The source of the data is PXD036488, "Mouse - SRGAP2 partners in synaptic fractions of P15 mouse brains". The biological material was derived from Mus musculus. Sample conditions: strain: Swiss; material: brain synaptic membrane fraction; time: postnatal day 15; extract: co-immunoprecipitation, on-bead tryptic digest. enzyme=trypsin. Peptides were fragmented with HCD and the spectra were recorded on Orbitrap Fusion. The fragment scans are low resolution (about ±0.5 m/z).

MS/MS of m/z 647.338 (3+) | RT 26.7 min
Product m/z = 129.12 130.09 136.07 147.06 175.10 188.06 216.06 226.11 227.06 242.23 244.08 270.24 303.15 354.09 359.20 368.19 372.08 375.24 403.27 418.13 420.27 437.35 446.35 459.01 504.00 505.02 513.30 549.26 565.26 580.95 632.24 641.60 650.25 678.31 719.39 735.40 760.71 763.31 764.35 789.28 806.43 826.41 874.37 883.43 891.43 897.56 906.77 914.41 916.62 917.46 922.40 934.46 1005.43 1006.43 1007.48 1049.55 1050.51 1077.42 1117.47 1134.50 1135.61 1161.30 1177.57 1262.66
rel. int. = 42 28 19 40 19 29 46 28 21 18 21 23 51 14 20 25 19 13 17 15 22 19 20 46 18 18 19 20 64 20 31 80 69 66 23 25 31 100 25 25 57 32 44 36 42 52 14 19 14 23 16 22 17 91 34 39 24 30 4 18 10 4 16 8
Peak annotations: y(1) +K = 147.06, y(2) +R = 303.15, y(3) +D = 418.13, y(4) +F = 565.26, y(5) +L = 678.31, y(6) +Q = 806.43, y(7) +Q = 934.46, y(8) +D = 1049.55, y(9) +Q = 1177.57, b(3) +AFR = 375.24, b(3) 2+ = 188.06, b(5) +SS = 549.26, b(6) +T = 650.25, b(7) +I = 763.31, b(8) +Q = 891.43, b(8) 2+ = 446.35, b(9) +D = 1006.43, b(9) 2+ = 504.00, b(10) +Q = 1134.50, b(11) +Q = 1262.66, b(15) 2+ = 897.56, y(1)-H2O = 129.12, y(6)-NH3 = 789.28, y(7)-NH3 = 917.46, b(8)-H2O 2+ = 437.35, b(10)-NH3 = 1117.47, a(7) = 735.40, b(11) 2+ or b(6)-H2O = 632.24, precursor-H2O 3+ = 641.60, b(7) isotope = 764.35, b(9) isotope = 1007.48, y(8) isotope = 1050.51, b(10) isotope = 1135.61
Interpretation: AFRSSTIQDQQLFDRK (99%)
Mods: none
Elemental formula: C84H134N26O27
Theoretical neutral mass: 1938.9912 Da
Matched intensity: 62%
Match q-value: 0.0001
Protein: Actin-binding protein WASF1 (Wasf1, Q8R5H6)
Residues: 100-115
Species: Mus musculus
Precursor neutral mass: 1938.992 Da
Stretches of unproven order: A1-R3